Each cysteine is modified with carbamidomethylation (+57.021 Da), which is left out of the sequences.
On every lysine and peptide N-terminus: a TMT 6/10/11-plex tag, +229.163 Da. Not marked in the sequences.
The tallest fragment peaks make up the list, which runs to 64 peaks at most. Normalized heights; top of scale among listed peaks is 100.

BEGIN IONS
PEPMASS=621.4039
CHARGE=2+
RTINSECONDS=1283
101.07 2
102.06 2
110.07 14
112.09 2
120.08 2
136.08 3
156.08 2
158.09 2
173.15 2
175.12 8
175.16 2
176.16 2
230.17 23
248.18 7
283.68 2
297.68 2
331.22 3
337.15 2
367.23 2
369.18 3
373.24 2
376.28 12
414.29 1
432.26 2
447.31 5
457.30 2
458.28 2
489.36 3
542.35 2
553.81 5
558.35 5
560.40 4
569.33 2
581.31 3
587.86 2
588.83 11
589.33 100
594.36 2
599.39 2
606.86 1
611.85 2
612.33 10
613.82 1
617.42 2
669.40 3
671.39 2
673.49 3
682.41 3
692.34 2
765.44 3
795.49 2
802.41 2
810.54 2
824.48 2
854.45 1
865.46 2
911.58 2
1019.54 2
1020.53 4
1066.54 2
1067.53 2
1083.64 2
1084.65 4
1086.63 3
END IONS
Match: TTHLIAK (prob. 90%) or TTHLLAK (prob. 5%)
Modified residues: only the fixed ones | Molecular formula: C51[13C]8H102N12[15N]2O14 | Bonds covered: 6 of 6 | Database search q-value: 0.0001 | Measured neutral mass: 1240.793 Da
Annotation (best match):
  110.07 imm H
  230.17 whole tag
  331.22 b1
  376.28 y1
  432.26 b2
  447.31 y2
  560.40 y3
  569.33 b3
  673.49 y4
  682.41 b4
  795.49 b5
  810.54 y5
  911.58 y6

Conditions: The sample was taken from Rattus norvegicus. The sample: material: adenohypophysis; multiplexed conditions: negative control and GnRH (gonadorelin) treated. enzyme=trypsin. Tandem mass spectra were obtained on Q Exactive HF by means of HCD fragmentation.